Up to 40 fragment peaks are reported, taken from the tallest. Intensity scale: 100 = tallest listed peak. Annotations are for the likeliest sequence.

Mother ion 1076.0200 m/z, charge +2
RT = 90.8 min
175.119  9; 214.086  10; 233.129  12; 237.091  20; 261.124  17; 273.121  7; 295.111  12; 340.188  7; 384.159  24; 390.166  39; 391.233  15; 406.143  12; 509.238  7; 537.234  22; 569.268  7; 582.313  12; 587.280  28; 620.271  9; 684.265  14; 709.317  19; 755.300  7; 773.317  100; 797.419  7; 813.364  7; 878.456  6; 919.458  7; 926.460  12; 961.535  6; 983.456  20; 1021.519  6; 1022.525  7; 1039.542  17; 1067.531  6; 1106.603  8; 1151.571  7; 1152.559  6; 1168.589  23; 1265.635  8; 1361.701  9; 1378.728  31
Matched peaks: {"773.317": "y6+", "390.166": "int(PYE)", "1378.728": "b12+", "587.280": "b5+", "384.159": "y3+", "1168.589": "b10+", "537.234": "int(PYEF)", "237.091": "y2+", "983.456": "y8+", "709.317": "y6-CH4SO+", "1039.542": "b9+", "261.124": "int(PY)", "295.111": "int(FM[Oxidation])", "582.313": "int(PELLE)", "233.129": "int(PY-CO)", "926.460": "b8+", "1361.701": "b12-NH3+", "1265.635": "b11+", "1151.571": "b10-NH3+", "340.188": "int(PEL)", "273.121": "b3+", "569.268": "b5-H2O+", "1022.525": "b9-NH3+", "919.458": "y8-CH4SO+", "755.300": "y6-H2O+"}
Proposed peptide: TNGKE[Carbamidomethyl]PELLEPIPYEFM[Oxidation]A
ID confidence: less likely, 30%
Other contenders: TNGK[Carbamidomethyl]EPELLEPIPYEFM[Oxidation]A - less likely, 15%; [Carbamidomethyl]-TNGKEPELLEPIPYEFM[Oxidation]A - less likely, 15%
Precursor neutral mass: 2150.025 Da

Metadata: The sample was prepared from Homo sapiens. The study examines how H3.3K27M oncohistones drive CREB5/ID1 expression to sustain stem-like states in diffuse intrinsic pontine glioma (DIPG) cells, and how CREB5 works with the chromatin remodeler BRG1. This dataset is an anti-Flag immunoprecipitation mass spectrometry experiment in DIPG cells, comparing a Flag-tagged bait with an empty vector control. Sample details: material: cells; extract: anti-Flag immunoprecipitation. enzyme=trypsin. Spectra were acquired by HCD fragmentation; the instrument was Q Exactive HF.